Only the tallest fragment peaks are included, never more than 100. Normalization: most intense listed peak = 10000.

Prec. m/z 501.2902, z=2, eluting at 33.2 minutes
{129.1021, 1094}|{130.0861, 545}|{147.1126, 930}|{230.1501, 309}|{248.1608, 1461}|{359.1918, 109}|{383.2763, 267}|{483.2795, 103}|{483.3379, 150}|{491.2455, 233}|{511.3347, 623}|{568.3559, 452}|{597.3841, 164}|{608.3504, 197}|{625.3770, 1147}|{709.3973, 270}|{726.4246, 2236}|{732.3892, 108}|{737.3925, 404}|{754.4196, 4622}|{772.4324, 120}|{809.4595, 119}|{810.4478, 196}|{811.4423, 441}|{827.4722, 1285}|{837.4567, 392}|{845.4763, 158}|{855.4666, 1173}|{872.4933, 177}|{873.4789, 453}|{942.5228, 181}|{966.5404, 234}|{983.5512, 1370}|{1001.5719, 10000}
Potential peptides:
#1 RLLQGGETK (prob. 0.99)
Molecular formula: C42H76N14O14; Calculated monoisotopic mass: 1000.5665 Da; Bond coverage: 8 of 8; Measured neutral mass: 1000.566 Da; Stretches of unproven order: none
Peak labels:
y1-H2O	129.10
y1-NH3	130.09
y1	147.11
y2-H2O	230.15
y2	248.16
y3-H2O	359.19
b3	383.28
a4	483.34
y5	491.25
b4	511.33
b5	568.36
a6	597.38
b6-NH3	608.35
b6	625.38
a7	726.42
y7	732.39
b7-NH3	737.39
b7	754.42
a8	827.47
b8-H2O	837.46
y8	845.48
b8	855.47
p	1001.57

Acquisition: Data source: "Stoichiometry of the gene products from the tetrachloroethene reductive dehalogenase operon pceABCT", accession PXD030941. Proteolytic enzyme: trypsin. Source instrument: Orbitrap Exploris 480.